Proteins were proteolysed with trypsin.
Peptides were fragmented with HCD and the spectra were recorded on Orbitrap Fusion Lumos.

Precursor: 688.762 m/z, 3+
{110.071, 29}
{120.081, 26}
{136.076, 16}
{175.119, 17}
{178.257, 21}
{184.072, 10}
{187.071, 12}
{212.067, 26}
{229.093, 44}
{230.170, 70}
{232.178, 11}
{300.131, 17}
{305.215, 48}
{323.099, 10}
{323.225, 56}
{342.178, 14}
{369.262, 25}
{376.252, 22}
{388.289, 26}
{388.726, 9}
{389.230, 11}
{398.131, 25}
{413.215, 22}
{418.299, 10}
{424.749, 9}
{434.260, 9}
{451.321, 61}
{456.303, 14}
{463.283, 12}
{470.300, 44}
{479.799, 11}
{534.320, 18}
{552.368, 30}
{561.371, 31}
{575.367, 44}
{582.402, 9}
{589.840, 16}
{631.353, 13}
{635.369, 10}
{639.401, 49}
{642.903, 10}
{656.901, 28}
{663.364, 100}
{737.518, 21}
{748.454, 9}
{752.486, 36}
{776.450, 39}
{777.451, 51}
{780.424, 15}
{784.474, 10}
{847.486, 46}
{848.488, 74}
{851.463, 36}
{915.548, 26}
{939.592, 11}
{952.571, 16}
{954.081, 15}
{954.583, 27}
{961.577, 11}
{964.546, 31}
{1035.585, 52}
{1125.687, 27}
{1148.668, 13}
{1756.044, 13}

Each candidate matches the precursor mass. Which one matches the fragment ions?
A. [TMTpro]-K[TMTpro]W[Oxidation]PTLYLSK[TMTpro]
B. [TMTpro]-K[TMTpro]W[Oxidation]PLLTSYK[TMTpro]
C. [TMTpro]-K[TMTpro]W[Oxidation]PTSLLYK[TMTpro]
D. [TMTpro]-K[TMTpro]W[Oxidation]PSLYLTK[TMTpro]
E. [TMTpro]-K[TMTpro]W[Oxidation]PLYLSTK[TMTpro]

E, i.e. [TMTpro]-K[TMTpro]W[Oxidation]PLYLSTK[TMTpro]. The b and y ions that match come to 6 for A, 8 for B, 6 for C, 7 for D and 12 for E.

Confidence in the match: very likely, 90%
Peak assignments: immonium Y 136.076 | whole tag 305.215 | b1(2+) 369.262 | y1 451.321 | b2(2+) 470.300 | y2 552.368 | b4(2+) 575.367 | y3 639.401 | b5(2+) 656.901 | b1 737.518 | y4 752.486 | y5 915.548 | b2 939.592 | y7 1125.687